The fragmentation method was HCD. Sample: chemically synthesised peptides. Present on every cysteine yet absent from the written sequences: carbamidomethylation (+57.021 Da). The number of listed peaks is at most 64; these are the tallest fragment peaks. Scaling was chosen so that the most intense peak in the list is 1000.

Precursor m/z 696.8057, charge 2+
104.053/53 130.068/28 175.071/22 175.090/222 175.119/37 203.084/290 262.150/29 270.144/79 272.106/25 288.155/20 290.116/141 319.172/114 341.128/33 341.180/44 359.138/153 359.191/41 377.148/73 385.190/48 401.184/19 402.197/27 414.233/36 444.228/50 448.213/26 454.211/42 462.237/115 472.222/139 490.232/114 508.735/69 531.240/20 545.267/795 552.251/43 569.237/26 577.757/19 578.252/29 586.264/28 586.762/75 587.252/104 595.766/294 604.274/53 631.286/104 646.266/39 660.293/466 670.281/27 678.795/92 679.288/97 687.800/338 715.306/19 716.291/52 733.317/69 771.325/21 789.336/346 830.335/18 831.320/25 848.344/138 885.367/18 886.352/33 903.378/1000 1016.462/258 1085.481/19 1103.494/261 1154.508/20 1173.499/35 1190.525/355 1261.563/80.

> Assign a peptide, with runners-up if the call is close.
MASSLNEDPEGSR [0.99]

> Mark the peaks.
mz,ion
104.053,immonium M
175.071,SS internal
175.090,a(2)+
175.119,y(1)+
203.084,b(2)+
262.150,y(2)+
270.144,SSL-H2O internal
272.106,b(3)-H2O+
288.155,SSL internal
290.116,b(3)+
319.172,y(3)+
359.138,b(4)-H2O+
359.191,ASSL internal
377.148,b(4)+
402.197,SSLN internal
448.213,y(4)+
462.237,a(5)+
472.222,b(5)-H2O+
490.232,b(5)+
508.735,y(9)++
545.267,y(5)+
552.251,y(10)++
586.264,b(6)-H2O+
586.762,y(11)-H2O++
587.252,b(6)-NH3+
595.766,y(11)++
604.274,b(6)+
631.286,y(12)++
660.293,y(6)+
687.800,precursor-H2O++
715.306,b(7)-H2O+
716.291,b(7)-NH3+
733.317,b(7)+
771.325,y(7)-H2O+
789.336,y(7)+
830.335,b(8)-H2O+
831.320,b(8)-NH3+
848.344,b(8)+
885.367,y(8)-H2O+
886.352,y(8)-NH3+
903.378,y(8)+
1016.462,y(9)+
1085.481,y(10)-H2O+
1103.494,y(10)+
1173.499,y(11)-NH3+
1190.525,y(11)+
1261.563,y(12)+

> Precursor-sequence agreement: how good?
The error is -1.3 ppm, given a calculated m/z of 696.8066.

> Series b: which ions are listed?
b2, b3, b4, b5, b6, b7 and b8.

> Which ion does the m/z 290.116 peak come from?
m/z 290.116, ion b(3)+, the first 3 residues (MAS), charge 1+.

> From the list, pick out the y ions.
y1, y2, y3, y4, y5, y6, y7, y8, y9, y10, y11 and y12.